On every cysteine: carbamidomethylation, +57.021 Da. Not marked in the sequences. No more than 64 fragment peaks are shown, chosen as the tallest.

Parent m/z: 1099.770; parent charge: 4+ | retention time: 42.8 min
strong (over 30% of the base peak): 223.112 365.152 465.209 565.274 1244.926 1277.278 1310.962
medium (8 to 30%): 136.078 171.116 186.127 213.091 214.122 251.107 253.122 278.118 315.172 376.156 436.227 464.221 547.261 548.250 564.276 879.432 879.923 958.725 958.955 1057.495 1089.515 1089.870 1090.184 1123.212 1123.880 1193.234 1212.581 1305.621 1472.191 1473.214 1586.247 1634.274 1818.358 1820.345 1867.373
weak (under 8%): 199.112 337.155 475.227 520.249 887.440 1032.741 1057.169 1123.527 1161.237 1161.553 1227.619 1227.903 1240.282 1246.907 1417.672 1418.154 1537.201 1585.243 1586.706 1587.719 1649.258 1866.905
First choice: SYNVTPPPIEESHPYYQEIYNDRRYKVCDVPLDQ[Deamidated]LP (prob. 0.30); or SYNVTPPPIEESHPYYQ[Deamidated]EIYNDRRYKVCDVPLDQLP (prob. 0.15); or SYNVTPPPIEESHPYYQEIYN[Deamidated]DRRYKVCDVPLDQLP (prob. 0.10); or another sequence or form (prob. 0.45)
Peak labels, taking the likeliest candidate:
b3 365.152
a2 223.112
b5 565.274
b4 464.221
b2 251.107
y23++ 1473.214
y8-H2O 879.432
imm Y 136.078
b5-NH3 548.250
b5-H2O 547.261
y9 1057.495
y25++ 1585.243
b11 1227.619
a3 337.155
y25+++ 1057.169

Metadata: The sample material stems from Homo sapiens. The spectra were recorded with HCD fragmentation.